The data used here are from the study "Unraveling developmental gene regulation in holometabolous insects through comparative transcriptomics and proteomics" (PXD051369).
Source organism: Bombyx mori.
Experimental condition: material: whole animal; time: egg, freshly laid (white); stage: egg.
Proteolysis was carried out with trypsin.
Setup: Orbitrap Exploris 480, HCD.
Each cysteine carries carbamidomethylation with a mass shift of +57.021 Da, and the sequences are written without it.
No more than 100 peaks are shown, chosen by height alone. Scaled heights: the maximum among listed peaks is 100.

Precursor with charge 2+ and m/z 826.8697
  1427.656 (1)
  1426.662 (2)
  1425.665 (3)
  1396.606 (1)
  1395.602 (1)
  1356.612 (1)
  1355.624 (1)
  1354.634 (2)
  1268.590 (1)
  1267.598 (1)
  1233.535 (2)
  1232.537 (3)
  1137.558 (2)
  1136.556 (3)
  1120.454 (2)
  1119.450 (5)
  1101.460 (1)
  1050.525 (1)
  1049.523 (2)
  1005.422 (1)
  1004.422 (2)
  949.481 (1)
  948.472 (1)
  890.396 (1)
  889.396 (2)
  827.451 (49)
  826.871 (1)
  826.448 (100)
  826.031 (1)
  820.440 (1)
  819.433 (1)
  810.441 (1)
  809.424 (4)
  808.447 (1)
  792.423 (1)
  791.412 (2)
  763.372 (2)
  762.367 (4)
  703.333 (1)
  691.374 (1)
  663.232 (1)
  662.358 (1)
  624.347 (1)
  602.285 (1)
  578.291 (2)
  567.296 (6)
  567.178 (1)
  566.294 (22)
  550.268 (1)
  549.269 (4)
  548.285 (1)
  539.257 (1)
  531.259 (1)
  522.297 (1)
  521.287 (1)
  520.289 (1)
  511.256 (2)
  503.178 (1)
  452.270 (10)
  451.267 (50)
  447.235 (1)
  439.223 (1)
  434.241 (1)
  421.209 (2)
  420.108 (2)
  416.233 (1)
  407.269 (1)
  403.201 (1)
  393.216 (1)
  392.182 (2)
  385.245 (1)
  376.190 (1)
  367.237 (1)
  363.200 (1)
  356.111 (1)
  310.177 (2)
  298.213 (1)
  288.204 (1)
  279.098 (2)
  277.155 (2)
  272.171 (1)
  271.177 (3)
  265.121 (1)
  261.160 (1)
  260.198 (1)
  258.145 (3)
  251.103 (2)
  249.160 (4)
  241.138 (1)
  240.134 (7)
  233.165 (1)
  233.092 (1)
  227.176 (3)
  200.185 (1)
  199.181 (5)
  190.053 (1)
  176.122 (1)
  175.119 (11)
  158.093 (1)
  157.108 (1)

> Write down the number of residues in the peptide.
Its length is 14 residues.

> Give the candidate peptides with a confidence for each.
  GSLYIDDGETYEYK [very strong, 99%]

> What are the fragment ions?
b3-H2O = 240.134, b3-H2O M+1 = 241.138, b3 = 258.145, y2 = 310.177, a4 = 393.216, b4-H2O = 403.201, b4 = 421.209, y3 = 439.223, y4 = 602.285, y5 = 703.333, precursor²⁺ = 826.871, y7 = 889.396, y7 M+1 = 890.396, y8 = 1004.422, y8 M+1 = 1005.422, y9 = 1119.450, y9 M+1 = 1120.454, y10 = 1232.537, y10 M+1 = 1233.535, y11 = 1395.602, y11 M+1 = 1396.606

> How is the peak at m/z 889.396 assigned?
m/z 889.396 is due to y7, that is, the last 7 residues (GETYEYK), charge 1+.